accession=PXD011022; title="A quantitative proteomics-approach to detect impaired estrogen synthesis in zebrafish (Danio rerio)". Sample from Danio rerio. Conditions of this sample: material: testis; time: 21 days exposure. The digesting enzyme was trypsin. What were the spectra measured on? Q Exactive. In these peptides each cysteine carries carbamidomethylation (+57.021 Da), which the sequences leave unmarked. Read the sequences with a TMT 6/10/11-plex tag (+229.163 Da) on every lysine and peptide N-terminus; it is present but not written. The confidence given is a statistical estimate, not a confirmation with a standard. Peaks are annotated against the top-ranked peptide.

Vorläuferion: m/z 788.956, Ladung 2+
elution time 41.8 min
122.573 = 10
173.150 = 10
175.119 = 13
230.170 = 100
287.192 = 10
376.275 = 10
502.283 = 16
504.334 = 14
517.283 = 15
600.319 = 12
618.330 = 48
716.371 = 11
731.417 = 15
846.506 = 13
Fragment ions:
mz,ion
376.275,y1 +K
504.334,y2 +Q
846.506,y5 +WGV
517.283,b3 +SAE
618.330,b4 +T
731.417,b5 +L
600.319,b4-H2O
230.170,tag ion
Rank 1: SAETLWGVQK
Confidence: 0.99
Also possible: none close
PTMs: only the fixed ones | Molecular formula: C66[13C]8H119N15[15N]2O20 | Bond coverage: 5 of 9 | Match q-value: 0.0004 | Protein: L-lactate dehydrogenase A chain (ldha, Q9PVK5) | Protein's organism: Danio rerio | Observed mass: 1575.897 Da